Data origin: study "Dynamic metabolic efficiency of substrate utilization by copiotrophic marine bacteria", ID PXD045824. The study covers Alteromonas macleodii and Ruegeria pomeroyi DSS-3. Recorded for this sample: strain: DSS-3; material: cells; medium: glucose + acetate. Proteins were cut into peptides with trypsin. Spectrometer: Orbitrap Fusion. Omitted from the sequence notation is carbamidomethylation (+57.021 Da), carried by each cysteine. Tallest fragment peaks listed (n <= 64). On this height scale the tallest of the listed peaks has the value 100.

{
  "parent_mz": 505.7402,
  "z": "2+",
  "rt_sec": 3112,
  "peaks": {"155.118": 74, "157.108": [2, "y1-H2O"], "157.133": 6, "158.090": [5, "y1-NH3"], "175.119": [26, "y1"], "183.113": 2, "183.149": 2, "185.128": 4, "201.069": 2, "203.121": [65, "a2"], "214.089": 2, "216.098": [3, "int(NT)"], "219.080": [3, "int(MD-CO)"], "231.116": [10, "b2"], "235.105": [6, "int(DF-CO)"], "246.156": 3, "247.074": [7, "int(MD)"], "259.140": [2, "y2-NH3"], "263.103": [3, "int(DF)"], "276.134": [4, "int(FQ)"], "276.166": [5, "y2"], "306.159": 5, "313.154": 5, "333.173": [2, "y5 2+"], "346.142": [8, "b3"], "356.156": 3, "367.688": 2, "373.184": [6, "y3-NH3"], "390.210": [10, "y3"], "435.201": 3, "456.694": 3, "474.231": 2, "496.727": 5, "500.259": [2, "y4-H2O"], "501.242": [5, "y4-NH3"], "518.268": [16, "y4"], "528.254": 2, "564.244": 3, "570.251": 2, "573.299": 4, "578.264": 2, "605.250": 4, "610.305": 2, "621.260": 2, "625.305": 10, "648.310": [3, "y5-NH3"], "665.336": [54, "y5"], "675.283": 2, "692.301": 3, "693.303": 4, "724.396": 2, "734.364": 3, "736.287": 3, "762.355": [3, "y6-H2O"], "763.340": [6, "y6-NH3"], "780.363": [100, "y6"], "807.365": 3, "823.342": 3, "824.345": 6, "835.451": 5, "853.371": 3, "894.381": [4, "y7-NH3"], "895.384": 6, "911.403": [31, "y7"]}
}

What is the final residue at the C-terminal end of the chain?
R, that is, arginine.

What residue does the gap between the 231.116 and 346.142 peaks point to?
A difference of 115.026 is observed; it matches aspartate (D), residue mass 115.027.

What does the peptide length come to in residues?
It has 8 residues.

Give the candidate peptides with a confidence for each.
VMDFQNTR
Match confidence: 0.99
Likely interfering peptide: LAMQEEMR (2+), giving b2 185.128, y2 306.159, y3 435.201, y4 564.244, y5 692.301, y6 823.342